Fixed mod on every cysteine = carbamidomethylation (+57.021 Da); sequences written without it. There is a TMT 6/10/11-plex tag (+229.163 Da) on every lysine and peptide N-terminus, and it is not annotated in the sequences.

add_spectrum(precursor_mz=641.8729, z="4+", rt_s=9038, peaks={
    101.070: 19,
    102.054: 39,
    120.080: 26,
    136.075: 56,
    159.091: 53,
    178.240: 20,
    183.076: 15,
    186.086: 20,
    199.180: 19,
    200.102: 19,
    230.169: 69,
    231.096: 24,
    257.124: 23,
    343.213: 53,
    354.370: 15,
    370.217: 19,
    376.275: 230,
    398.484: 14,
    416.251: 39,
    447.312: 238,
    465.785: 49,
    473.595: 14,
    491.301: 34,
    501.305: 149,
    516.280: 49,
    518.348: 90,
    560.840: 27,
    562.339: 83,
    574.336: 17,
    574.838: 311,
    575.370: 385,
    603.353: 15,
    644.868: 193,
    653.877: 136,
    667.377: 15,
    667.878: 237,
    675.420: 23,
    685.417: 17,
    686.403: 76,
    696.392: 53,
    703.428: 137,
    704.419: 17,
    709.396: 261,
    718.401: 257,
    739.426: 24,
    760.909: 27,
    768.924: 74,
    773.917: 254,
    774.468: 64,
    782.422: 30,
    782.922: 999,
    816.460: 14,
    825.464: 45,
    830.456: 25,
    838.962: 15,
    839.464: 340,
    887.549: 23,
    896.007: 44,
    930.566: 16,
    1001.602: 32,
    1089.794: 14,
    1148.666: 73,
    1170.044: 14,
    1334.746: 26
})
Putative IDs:
#1 DKEVAFWTELLAQGAAK: 99%
Elemental formula: C110[13C]12H193N24[15N]3O32
Theoretical neutral mass: 2563.4619 Da
Mass error: +0.2 ppm
Explained intensity: 80%
Bonds covered: 14 of 16
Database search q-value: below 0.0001
Residues whose order the peaks leave open: D1-E3
Ion assignments: Q immonium 101.070 | E immonium 102.054 | F immonium 120.080 | W immonium 159.091 | int. QG 186.086 | int. AQ 200.102 | whole tag 230.169 | int. TE 231.096 | int. AQG 257.124 | y1 376.275 | b3(2+) 416.251 | y2 447.312 | b4(2+) 465.785 | b5(2+) 501.305 | y3 518.348 | b6(2+) 574.838 | y4 575.370 | b7(2+) 667.878 | y5-17 686.403 | y5 703.428 | b8-18(2+) 709.396 | b8(2+) 718.401 | b9-18(2+) 773.917 | y6 774.468 | b9(2+) 782.922 | b10-18(2+) 830.456 | b10(2+) 839.464 | y7 887.549 | b11(2+) 896.007 | b4 930.566 | b5 1001.602 | b6 1148.666 | b7 1334.746

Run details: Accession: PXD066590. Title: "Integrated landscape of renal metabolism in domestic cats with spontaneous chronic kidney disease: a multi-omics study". Sample species: Felis catus. The sample: material: kidney cortex. The digest was prepared with trypsin. MS instrument: Orbitrap Fusion Lumos.